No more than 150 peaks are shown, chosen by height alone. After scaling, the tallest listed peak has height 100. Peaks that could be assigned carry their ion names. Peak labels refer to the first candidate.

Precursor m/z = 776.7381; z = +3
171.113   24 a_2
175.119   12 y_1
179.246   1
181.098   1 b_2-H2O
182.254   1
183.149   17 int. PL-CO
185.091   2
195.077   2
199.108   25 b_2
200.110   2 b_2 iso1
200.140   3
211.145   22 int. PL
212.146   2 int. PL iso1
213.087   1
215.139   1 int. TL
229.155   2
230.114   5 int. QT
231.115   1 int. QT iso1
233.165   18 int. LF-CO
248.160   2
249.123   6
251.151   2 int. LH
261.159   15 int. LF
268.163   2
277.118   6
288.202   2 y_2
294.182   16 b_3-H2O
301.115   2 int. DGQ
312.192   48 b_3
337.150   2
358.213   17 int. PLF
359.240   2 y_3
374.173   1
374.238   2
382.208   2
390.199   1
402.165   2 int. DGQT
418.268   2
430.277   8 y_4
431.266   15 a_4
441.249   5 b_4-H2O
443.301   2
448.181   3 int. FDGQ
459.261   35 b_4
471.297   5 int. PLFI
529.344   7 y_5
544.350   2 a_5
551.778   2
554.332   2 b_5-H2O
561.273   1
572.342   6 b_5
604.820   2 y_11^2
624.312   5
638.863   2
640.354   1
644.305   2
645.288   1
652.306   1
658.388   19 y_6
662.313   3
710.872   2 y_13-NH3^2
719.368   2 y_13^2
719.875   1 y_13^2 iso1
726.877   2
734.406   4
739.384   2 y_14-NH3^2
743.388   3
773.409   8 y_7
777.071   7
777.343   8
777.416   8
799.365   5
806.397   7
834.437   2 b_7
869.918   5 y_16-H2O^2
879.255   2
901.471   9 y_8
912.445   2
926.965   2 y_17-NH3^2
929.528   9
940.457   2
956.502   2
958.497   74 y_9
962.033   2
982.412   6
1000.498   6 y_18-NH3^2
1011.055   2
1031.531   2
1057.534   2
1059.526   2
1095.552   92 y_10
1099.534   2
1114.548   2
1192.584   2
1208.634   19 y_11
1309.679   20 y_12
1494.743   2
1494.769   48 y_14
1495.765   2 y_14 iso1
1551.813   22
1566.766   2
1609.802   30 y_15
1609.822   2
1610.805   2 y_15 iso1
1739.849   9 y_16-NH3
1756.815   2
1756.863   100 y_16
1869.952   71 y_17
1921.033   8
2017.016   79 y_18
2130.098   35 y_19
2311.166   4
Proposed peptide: TPLFIFDGQTLHGQDEVAALR [99%]
Mods: none | Monoisotopic mass: 2327.1910 Da | Bond coverage: 19 of 20 | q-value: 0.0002

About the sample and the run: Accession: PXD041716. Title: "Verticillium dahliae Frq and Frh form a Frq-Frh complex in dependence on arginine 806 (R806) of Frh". The sample material stems from Verticillium dahliae JR2. The study tests whether the clock proteins Frq and Frh of the plant pathogenic fungus Verticillium dahliae form a complex, and whether this depends on arginine 806 of Frh. GFP pull-downs from strains expressing Frh-GFP or Frh(R806H)-GFP were compared with a wild-type control carrying free GFP, in three biological replicates. Sample details: strain: JR2; material: mycelium; medium: simulated xylem medium; time: 2 days; extract: GFP pull-down eluate. Digestion was done with trypsin. Instrument | Q Exactive HF. Where isotope peaks gave a fragment's charge, it was converted to its singly charged m/z.